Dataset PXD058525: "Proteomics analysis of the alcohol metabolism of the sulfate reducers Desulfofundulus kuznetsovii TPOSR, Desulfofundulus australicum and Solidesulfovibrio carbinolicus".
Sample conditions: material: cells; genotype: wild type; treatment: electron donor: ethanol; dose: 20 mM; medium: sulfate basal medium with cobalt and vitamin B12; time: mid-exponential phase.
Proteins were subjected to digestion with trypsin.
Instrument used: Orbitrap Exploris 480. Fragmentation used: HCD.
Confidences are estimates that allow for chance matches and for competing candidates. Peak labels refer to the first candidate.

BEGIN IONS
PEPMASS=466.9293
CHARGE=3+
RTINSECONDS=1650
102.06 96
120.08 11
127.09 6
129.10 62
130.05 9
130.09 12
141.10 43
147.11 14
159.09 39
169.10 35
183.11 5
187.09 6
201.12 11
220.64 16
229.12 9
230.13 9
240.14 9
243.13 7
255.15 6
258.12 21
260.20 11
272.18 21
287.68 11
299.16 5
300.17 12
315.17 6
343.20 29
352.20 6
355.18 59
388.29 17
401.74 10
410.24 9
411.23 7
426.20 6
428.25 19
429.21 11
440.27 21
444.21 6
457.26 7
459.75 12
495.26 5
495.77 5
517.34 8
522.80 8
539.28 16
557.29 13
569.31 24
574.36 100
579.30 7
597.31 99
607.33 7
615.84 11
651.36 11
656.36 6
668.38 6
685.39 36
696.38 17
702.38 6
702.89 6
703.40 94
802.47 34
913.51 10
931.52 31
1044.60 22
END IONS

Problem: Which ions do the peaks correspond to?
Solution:
147.11  y1+
260.20  y2+
388.29  y3+
517.34  y4+
574.36  y5+
287.68  y5++
703.40  y6+
352.20  y6++
802.47  y7+
401.74  y7++
931.52  y8+
1044.60  y9+
522.80  y9++
615.84  y10++
651.36  y11++
169.10  b2+
355.18  b3+
597.31  b5+
696.38  b6+
129.10  y1-H2O+
130.09  y1-NH3+
685.39  y6-H2O+
343.20  y6-H2O++
913.51  y8-H2O+
457.26  y8-H2O++
607.33  y10-NH3++
579.30  b5-H2O+
141.10  a2+
569.31  a5+
668.38  a6+
201.12  internal-EV-CO
229.12  internal-EV
230.13  internal-AW-CO
243.13  internal-LE
258.12  internal-AW
272.18  internal-WL-CO
300.17  internal-WL
315.17  internal-GEK
428.25  internal-GEKL
444.21  internal-EGEK
102.06  immonium E
159.09  immonium W

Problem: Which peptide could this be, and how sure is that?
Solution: PAWLEVEGEKLK
How sure: almost certain

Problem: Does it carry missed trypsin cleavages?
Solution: The missed-cleavage count is 1, with no cut after K10.